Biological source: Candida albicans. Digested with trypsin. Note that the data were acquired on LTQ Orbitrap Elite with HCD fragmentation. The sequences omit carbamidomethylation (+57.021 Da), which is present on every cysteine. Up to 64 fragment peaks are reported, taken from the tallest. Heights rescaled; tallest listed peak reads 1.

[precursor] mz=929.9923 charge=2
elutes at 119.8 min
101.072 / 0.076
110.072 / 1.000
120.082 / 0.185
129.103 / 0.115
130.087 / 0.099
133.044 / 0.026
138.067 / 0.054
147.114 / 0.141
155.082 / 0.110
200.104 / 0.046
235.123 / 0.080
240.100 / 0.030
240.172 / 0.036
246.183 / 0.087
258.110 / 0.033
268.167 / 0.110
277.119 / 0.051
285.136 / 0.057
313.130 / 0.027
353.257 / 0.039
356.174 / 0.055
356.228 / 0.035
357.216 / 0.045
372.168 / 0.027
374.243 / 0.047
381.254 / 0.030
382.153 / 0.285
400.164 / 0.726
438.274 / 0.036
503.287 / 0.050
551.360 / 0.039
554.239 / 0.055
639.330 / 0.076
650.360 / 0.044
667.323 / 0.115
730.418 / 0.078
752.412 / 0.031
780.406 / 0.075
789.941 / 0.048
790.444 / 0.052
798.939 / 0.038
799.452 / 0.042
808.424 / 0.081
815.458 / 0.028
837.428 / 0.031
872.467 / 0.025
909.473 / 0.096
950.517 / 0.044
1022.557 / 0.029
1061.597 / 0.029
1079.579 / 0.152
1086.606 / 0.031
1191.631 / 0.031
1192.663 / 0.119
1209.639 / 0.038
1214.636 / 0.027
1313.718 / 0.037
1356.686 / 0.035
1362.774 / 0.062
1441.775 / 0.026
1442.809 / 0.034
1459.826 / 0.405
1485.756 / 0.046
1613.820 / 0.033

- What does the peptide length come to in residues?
  A total of 17 residues.

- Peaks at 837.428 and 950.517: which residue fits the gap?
  Subtraction gives 113.089, which matches the residue mass of leucine or isoleucine (L/I) (113.084).

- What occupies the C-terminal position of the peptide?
  Lysine, i.e. K.

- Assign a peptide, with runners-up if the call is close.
  * DFHPGIIGLTGTFEQVK 99%

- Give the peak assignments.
  immonium Q at 101.07, immonium H at 110.07, immonium F at 120.08, y1-H2O at 129.10, y1-NH3 at 130.09, y1 at 147.11, internal-PG at 155.08, internal-EQ-H2O at 240.10, y2 at 246.18, internal-EQ at 258.11, internal-PGI at 268.17, internal-FE at 277.12, internal-FH at 285.14, y3-NH3 at 357.22, a3 at 372.17, y3 at 374.24, internal-PGII at 381.25, b3-H2O at 382.15, b3 at 400.16, internal-PGIIG at 438.27, y4 at 503.29, internal-PGIIGL at 551.36, b5 at 554.24, a6 at 639.33, y5 at 650.36, b6 at 667.32, y14²⁺ at 730.42, a7 at 752.41, b7 at 780.41, y15-H2O²⁺ at 789.94, y15-H2O²⁺ iso1 at 790.44, y15²⁺ at 798.94, y7 at 808.42, b8 at 837.43, y8 at 909.47, b9 at 950.52, y9 at 1022.56, y10 at 1079.58, b12-H2O at 1191.63, y11 at 1192.66, b12 at 1209.64, b13 at 1356.69, y13 at 1362.77, y14-NH3 at 1442.81, y14 at 1459.83, b14 at 1485.76, b15 at 1613.82